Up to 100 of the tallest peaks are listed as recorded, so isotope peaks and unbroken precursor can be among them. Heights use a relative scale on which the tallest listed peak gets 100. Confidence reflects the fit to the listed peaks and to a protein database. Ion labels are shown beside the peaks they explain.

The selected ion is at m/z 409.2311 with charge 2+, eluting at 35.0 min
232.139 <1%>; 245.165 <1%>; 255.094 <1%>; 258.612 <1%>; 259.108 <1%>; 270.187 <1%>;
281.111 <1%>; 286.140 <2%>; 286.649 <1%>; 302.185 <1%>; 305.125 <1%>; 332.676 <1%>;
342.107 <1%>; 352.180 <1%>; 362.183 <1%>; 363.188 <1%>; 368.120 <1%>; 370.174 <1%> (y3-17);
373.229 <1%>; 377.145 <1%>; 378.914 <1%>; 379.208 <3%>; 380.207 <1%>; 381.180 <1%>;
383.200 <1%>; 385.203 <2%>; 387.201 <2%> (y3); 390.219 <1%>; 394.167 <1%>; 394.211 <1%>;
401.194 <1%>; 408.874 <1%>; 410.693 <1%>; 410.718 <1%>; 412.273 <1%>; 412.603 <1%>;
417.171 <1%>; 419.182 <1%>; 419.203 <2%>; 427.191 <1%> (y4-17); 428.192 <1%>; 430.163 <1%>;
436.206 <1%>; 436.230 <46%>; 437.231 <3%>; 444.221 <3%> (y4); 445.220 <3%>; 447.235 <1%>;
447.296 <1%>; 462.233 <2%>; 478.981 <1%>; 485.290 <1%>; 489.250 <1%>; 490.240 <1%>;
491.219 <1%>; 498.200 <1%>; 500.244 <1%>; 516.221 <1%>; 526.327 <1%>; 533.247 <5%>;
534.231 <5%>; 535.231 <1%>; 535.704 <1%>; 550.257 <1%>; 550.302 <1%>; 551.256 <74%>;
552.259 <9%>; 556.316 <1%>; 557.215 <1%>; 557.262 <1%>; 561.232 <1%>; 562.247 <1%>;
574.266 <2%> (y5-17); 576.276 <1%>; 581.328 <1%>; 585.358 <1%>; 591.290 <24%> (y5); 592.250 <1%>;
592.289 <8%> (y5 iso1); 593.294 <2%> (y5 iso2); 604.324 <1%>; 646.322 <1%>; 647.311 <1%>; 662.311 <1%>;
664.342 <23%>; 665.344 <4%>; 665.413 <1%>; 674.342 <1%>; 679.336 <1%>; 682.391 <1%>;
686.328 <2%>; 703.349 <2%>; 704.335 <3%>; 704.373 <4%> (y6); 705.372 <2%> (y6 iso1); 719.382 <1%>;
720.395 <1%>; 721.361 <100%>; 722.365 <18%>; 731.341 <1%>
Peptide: IIFGPDR
Conf.: 90%
Other contenders: none found
PTMs: none
Molecular formula: C38H60N10O10
Backbone bonds with an ion: 4 of 6
Protein: Quinolinate synthase (nadA, A0A0K2HGG7)
Protein positions: 161-167
Species: Phocaeicola dorei
Neutral mass: 816.448 Da
Residues the ladder does not order: P5-R7

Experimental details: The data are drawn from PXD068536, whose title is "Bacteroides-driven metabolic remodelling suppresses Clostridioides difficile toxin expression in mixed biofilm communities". The analysed material came from Phocaeicola dorei CL02T00C15. Sample details: strain: CL02T00C15; medium: SAB+ broth. Proteolysis: trypsin. Recorded on timsTOF Pro.